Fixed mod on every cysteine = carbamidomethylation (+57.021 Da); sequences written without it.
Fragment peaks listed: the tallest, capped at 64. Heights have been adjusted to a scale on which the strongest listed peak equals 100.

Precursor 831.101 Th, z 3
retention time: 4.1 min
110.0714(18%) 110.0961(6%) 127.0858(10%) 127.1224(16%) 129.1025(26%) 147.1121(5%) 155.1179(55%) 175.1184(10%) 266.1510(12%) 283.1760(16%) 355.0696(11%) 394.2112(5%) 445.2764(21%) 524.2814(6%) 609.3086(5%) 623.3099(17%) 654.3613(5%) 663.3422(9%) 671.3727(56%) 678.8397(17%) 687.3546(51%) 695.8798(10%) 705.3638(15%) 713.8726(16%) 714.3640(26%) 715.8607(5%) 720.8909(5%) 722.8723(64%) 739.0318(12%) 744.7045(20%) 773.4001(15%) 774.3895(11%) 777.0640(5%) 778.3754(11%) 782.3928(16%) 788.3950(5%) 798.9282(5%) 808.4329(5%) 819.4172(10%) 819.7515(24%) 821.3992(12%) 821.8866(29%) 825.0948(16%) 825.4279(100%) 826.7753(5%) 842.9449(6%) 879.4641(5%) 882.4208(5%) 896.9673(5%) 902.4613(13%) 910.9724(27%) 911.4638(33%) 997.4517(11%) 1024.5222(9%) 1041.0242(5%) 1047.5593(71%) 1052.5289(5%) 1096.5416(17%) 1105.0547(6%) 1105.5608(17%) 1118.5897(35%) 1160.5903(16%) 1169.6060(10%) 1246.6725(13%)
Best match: (+26)-KQQQQQQQGHKAPAAHPEGQLK, 0.75
Neutral mass: 2490.281 Da
Peaks accounted for: 825.4279 -> prec-NH3+++, 1047.5593 -> y10, 722.8723 -> b12++, 671.3727 -> y6, 155.1179 -> b1, 687.3546 -> b11++, 1118.5897 -> y11, 910.9724 -> b16++, 129.1025 -> y1-H2O, 714.3640 -> b12-NH3++, 445.2764 -> y4, 110.0714 -> imm(H), 678.8397 -> b11-NH3++, 1096.5416 -> y20-NH3++, 623.3099 -> b10++, 825.0948 -> prec-H2O+++, 713.8726 -> b12-H2O++, 127.1224 -> a1, 1160.5903 -> y21-NH3++, 283.1760 -> b2, 902.4613 -> b16-NH3++, 1246.6725 -> y12, 266.1510 -> b2-NH3, 778.3754 -> b6-NH3, 1105.0547 -> y20++, 524.2814 -> y10++, 394.2112 -> b3-NH3, 1052.5289 -> b19++, 808.4329 -> y7, 720.8909 -> y14++, 147.1121 -> y1, 1041.0242 -> y19++, 879.4641 -> y8

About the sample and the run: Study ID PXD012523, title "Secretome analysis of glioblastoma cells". Organism of origin: Homo sapiens. Conditions of this sample: strain: LN308 glioblastoma cell line; material: conditioned medium (secretome); medium: serum-free DMEM; extract: ethanol-precipitated proteins, tryptic digest. The peptides result from digestion with trypsin. Instrument and fragmentation method: Q Exactive, HCD.